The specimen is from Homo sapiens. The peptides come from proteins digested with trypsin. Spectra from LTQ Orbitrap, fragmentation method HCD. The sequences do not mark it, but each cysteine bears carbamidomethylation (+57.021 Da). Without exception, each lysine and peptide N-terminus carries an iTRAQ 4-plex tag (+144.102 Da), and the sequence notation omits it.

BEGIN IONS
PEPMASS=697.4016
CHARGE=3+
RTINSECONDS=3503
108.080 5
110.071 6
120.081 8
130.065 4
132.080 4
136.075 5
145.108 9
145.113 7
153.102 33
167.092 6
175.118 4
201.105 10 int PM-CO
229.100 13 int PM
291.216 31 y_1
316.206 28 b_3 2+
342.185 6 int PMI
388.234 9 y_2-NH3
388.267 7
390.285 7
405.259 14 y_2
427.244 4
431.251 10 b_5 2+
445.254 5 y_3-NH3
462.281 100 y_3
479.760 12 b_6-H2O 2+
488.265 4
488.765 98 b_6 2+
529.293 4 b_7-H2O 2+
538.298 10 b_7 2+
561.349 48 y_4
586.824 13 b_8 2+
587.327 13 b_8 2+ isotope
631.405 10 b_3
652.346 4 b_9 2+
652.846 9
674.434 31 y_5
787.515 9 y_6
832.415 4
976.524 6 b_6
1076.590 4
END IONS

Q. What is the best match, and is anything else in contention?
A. VKDTEDVPMILVGNK (prob. 99%)

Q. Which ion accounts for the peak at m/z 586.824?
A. m/z 586.824 is due to b_8 2+, that is, the first 8 residues (VKDTEDVP), charge 2+.